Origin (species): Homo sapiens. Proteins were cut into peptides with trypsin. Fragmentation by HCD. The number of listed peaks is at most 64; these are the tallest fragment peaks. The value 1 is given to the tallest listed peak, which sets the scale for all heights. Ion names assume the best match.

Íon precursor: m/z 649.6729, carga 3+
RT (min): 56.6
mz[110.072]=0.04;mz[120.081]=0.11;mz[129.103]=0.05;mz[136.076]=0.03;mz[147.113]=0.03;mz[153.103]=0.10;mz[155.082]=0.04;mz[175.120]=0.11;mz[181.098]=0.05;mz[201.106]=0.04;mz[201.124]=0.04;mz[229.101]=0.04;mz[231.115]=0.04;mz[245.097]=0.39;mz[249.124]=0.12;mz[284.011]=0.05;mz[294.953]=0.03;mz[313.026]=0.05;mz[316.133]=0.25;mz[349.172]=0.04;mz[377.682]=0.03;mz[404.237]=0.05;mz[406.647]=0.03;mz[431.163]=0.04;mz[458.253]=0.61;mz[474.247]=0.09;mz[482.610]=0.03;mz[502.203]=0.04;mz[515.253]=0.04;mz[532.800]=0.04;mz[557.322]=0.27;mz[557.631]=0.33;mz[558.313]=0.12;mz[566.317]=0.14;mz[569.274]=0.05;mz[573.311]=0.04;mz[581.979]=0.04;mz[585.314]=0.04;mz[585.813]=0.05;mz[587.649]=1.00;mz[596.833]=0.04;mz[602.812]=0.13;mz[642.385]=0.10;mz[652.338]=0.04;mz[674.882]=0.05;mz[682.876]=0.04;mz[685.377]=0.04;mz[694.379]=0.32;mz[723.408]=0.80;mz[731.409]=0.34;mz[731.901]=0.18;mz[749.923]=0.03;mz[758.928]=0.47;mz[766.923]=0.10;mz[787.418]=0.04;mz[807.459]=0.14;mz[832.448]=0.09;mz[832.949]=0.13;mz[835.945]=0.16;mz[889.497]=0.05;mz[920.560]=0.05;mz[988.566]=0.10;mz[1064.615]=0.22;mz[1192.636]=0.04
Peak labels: y1 (175.120), y3 (458.253), y4 (557.322), y5 (694.379), y6 (807.459), y6²⁺ (404.237), y7 (920.560), y9 (1064.615), y9²⁺ (532.800), y10²⁺ (596.833), y12²⁺ (674.882), y13²⁺ (723.408), y14²⁺ (758.928), y15²⁺ (832.448), y16³⁺ (587.649), b4 (431.163), b5 (502.203), y14-H2O²⁺ (749.923), int(PG) (155.082), int(SL) (201.124), int(PM(ox)) (245.097), int(PM(ox)A) (316.133), int(PM(ox)APGV) (569.274), H immonium (110.072), y15²⁺ iso1 (832.949)
Best hit: ADPM(ox)APGVQGSLLHVPWR
Match confidence: 0.99
Not ruled out: none
Share of listed intensity explained: 63%
Cleavages seen: 13 of 17
Source protein: Chromosome transmission fidelity protein 18 homolog (CHTF18, Q8WVB6)
Taxon: Homo sapiens
Neutral mass: 1945.997 Da